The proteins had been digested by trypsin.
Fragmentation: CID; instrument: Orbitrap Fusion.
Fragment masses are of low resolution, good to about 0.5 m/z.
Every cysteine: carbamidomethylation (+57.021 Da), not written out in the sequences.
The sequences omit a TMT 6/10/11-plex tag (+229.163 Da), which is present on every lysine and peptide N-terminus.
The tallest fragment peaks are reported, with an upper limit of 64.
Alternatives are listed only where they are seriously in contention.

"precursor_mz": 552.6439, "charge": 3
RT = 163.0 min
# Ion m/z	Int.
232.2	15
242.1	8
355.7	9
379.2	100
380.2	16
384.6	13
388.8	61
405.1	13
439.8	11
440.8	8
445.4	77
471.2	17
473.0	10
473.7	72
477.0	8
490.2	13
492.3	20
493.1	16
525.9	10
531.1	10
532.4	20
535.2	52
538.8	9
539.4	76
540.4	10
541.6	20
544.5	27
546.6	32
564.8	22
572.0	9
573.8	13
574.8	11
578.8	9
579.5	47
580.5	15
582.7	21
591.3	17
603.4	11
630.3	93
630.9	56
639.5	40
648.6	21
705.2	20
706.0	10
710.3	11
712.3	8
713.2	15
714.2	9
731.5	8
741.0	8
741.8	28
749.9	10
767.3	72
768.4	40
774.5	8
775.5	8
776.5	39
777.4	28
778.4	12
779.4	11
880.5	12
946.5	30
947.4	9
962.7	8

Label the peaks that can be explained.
[(232.2, "y2"), (379.2, "y3"), (492.3, "y4"), (579.5, "y5"), (710.3, "y6"), (355.7, "y6 2+"), (767.3, "y7"), (384.6, "y7 2+"), (880.5, "y8"), (648.6, "b4"), (776.5, "b6"), (445.4, "b7 2+"), (946.5, "b8"), (473.7, "b8 2+"), (539.4, "b9 2+"), (582.7, "b10 2+"), (639.5, "b11 2+"), (713.2, "b12 2+"), (741.8, "b13 2+"), (630.3, "b11-H2O 2+ or b4-H2O"), (546.6, "precursor-H2O 3+"), (380.2, "y3 iso1"), (580.5, "y5 iso1"), (768.4, "y7 iso1"), (947.4, "b8 iso1")]

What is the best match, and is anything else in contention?
ASLFGALGMSLFGR - confident, 99%